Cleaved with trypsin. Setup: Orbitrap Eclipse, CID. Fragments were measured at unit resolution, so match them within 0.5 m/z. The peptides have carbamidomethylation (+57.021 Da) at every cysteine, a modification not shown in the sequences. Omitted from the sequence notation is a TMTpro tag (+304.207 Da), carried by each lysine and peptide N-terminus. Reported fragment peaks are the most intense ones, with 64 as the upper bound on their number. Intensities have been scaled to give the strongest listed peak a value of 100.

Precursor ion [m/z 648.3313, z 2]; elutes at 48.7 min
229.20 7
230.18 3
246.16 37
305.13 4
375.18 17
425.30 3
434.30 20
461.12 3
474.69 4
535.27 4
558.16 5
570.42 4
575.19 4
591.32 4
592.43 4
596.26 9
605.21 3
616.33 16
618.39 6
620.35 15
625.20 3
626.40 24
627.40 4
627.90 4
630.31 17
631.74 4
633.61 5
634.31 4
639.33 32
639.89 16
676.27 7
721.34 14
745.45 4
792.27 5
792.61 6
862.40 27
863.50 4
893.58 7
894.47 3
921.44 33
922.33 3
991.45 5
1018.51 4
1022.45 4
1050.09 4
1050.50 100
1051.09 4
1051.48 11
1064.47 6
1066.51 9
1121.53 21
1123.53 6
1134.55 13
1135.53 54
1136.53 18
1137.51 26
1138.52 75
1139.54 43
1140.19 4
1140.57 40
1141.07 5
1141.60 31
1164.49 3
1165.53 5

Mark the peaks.
1050.50 = b(6) | 246.16 = y(2) | 921.44 = b(5) | 639.33 = parent-18^2 | 862.40 = y(7) | 1121.53 = b(7) | 434.30 = b(1) | 375.18 = y(3) | 620.35 = b(2) | 721.34 = b(3) | 676.27 = y(6) | 229.20 = y(2)-17 | 558.16 = y(5)-17 | 592.43 = a(2) | 575.19 = y(5) | 863.50 = y(7) iso1 | 922.33 = b(5) iso1

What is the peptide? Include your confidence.
#1 EWTAEEAR [99%]

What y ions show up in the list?
y2, y3, y5, y6 and y7.